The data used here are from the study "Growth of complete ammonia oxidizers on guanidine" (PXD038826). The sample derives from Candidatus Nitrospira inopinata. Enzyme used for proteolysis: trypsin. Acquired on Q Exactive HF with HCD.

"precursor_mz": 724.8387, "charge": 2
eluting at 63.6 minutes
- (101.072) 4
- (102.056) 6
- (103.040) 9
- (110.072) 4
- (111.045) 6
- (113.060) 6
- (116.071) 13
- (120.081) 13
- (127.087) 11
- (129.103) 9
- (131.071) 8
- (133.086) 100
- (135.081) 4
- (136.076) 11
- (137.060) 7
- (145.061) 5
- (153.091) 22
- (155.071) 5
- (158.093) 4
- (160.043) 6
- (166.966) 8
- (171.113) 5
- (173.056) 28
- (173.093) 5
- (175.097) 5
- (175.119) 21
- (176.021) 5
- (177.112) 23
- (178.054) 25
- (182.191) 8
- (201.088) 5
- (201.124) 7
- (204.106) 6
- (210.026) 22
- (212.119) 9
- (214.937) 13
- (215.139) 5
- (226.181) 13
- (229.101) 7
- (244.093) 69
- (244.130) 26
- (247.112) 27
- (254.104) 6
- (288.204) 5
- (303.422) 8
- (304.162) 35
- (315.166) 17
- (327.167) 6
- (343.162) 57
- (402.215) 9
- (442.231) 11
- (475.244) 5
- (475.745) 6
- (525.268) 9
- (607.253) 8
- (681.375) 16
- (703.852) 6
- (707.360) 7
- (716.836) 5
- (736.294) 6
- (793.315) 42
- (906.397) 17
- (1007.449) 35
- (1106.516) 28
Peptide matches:
- (carb)-EAVVTLGEMGDER (highly likely, 90%)
Mods: carbamylation on the N-terminus
Chemical formula: C58H97N17O24S
Monoisotopic mass: 1447.6613 Da
Precursor mass error: +1.1 ppm
Explained intensity: 44%
Bond coverage: 10 of 12
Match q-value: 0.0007
Protein match: HEAT repeat domain-containing protein (NITINOP_1706, A0A0S4KTN3)
Measured neutral mass: 1447.663 Da
Order not fixed by the main ion series: M9-D11
Annotation: 102.056 imm E, 145.061 a1, 158.093 y1-NH3, 171.113 AV internal, 173.056 b1, 175.119 y1, 201.124 VT internal, 215.139 TL internal, 244.093 b2, 304.162 y2, 315.166 a3, 343.162 b3, 442.231 b4, 525.268 b5-H2O, 607.253 y5, 736.294 y6, 793.315 y7, 906.397 y8, 1007.449 y9, 1106.516 y10